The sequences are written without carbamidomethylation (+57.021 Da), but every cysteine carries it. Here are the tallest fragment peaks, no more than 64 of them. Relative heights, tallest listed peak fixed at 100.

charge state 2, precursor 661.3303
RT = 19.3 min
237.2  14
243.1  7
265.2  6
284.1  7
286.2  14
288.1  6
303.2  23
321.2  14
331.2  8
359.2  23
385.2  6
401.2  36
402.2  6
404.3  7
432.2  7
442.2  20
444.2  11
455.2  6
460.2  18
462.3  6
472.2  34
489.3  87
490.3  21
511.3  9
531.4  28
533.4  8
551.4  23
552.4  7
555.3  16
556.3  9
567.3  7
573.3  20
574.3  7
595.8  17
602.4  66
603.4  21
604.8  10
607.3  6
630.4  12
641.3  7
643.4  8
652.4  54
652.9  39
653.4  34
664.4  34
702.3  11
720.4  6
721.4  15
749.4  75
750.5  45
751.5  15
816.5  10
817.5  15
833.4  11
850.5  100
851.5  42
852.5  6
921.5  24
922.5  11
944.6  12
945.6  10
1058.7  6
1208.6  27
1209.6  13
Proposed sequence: IGDDATFLWQR
Probability: 99%
PTMs: none
Explained intensity: 64%
Bonds covered: 8 of 10
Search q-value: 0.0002
Taxon: Saccharomyces cerevisiae
Residues the ladder does not order: G2-D3, Q10-R11
Ions assigned:
mz,ion
303.2,y2
489.3,y3
602.4,y4
749.4,y5
850.5,y6
921.5,y7
1208.6,y10
604.8,y10++
286.2,b3
401.2,b4
472.2,b5
573.3,b6
720.4,b7
833.4,b8
567.3,y9-H2O++
595.8,y10-H2O++
455.2,b5-NH3
555.3,b6-H2O
702.3,b7-H2O
444.2,a5
652.4,precursor-H2O++
402.2,b4 M+1
490.3,y3 M+1
574.3,b6 M+1
603.4,y4 M+1
750.5,y5 M+1
851.5,y6 M+1
922.5,y7 M+1
1209.6,y10 M+1

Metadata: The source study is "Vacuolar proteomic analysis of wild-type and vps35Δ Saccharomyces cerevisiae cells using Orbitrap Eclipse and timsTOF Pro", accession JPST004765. The biological material was derived from Saccharomyces cerevisiae. Proteolysis was carried out with trypsin. Fragment tolerance: 0.5 m/z.